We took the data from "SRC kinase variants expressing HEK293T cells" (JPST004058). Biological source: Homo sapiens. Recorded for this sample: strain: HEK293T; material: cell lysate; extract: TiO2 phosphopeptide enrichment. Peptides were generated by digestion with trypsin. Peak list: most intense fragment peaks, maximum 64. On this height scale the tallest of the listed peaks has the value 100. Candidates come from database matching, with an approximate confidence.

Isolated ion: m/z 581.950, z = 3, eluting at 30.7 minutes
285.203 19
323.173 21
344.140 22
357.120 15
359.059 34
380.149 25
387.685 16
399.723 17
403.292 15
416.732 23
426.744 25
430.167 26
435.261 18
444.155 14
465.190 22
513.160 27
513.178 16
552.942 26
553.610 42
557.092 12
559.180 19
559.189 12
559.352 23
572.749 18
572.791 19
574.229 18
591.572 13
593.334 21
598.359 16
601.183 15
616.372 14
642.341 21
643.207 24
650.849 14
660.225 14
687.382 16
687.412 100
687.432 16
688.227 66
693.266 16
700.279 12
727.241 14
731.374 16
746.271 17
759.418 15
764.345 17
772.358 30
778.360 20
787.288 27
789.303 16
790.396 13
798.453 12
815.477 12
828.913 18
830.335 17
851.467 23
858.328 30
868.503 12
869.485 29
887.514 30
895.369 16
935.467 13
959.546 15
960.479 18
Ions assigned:
285.20,y_2-H2O
399.72,y_7-NH3++
444.16,b_3
552.94,y_14+++
559.18,b_4
593.33,y_11++
642.34,y_12-NH3++
650.85,y_12++
660.23,a_5
687.41,y_6
688.23,b_5
772.36,y_13++
787.29,b_6
798.45,y_7-NH3
815.48,y_7
828.91,y_14++
830.34,a_7
858.33,b_7
868.50,y_8-H2O
869.49,y_8-NH3
What it could be:
* SLY(ph)DEVAAQGEVVRK (prob. 98%)
Monoisotopic mass: 1742.8240 Da
Cleavages seen: 9 of 14
Measured neutral mass: 1742.828 Da
Order not fixed by the main ion series: G10-K15